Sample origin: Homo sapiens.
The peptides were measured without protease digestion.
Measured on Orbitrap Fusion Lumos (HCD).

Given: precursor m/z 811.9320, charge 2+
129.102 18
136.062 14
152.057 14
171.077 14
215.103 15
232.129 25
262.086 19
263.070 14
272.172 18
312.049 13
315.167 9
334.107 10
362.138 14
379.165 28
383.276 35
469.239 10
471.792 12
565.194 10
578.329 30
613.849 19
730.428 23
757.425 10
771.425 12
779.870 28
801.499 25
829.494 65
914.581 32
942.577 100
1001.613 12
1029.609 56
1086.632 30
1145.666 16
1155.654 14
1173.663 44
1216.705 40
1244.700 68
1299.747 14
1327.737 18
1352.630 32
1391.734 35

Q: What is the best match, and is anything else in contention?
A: LLRPSYVLSGSAM[Oxidation]NV [0.99]

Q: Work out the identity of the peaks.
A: y(2) +NV 232.13, y(3) +M[Oxidation] 379.17, b(3) +LLR 383.28, b(6) +PSY 730.43, b(7) +V 829.49, b(8) +L 942.58, b(8)^2 471.79, b(9) +S 1029.61, b(10) +G 1086.63, b(11) +S 1173.66, b(12) +A 1244.70, b(13) +M[Oxidation] 1391.73, y(2)-17 215.10, y(3)-64 315.17, y(3)-17 362.14, b(11)-18 1155.65, b(11)-18^2 578.33, b(12)-18^2 613.85, b(13)-64 1327.74, a(7) 801.50, a(8) 914.58, a(9) 1001.61, a(11) 1145.67, a(12) 1216.71, M[Oxidation]N internal 262.09